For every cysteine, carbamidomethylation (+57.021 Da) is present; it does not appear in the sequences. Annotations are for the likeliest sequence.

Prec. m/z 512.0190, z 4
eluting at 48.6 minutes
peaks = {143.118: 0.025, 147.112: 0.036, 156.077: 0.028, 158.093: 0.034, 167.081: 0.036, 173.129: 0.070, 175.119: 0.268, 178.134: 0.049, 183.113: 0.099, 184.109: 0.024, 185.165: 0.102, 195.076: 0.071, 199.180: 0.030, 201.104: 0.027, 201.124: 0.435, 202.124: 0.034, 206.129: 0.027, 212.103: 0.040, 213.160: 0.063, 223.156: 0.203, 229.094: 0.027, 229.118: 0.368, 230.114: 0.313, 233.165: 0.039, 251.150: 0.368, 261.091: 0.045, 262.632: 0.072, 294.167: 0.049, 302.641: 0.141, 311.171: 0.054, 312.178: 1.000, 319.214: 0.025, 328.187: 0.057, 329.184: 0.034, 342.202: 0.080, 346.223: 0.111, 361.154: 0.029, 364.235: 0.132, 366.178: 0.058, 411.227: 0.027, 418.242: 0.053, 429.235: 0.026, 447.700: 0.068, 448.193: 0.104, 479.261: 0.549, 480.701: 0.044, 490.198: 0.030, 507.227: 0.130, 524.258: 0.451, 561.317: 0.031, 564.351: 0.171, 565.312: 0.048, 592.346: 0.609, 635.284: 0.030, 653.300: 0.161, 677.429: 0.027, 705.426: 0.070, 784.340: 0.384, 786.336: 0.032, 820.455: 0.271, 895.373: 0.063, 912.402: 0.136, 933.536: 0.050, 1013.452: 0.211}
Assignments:
m/z 175.119: y1+
m/z 312.178: y2+
m/z 524.258: y4+
m/z 262.632: y4++
m/z 653.300: y5+
m/z 784.340: y6+
m/z 912.402: y7+
m/z 1013.452: y8+
m/z 507.227: y8++
m/z 251.150: b2+
m/z 364.235: b3+
m/z 479.261: b4+
m/z 592.346: b5+
m/z 705.426: b6+
m/z 820.455: b7+
m/z 933.536: b8+
m/z 158.093: y1-NH3+
m/z 294.167: y2-H2O+
m/z 635.284: y5-H2O+
m/z 895.373: y7-NH3+
m/z 447.700: y7-H2O++
m/z 448.193: y7-NH3++
m/z 346.223: b3-H2O+
m/z 223.156: a2+
m/z 564.351: a5+
m/z 173.129: internal-VT-CO
m/z 183.113: internal-VT-H2O
m/z 185.165: internal-LV-CO
m/z 201.124: internal-VT
m/z 212.103: internal-TQ-H2O
m/z 213.160: internal-LV
m/z 229.118: internal-ID
m/z 230.114: internal-TQ
m/z 261.091: internal-ME
m/z 311.171: internal-VTQ-H2O
m/z 328.187: internal-DLV
m/z 329.184: internal-VTQ
m/z 342.202: internal-LID
m/z 361.154: internal-TQM
m/z 429.235: internal-DLVT
m/z 490.198: internal-TQME
Shortlist:
- HLIDLLDLVTQMEPDHR	99%
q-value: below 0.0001
Protein's organism: Echinococcus multilocularis
Measured neutral mass: 2044.047 Da

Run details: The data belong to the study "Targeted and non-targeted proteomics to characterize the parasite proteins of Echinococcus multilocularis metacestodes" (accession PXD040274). The sample is from Echinococcus multilocularis. Protein digestion was performed with trypsin. The fragmentation method was HCD.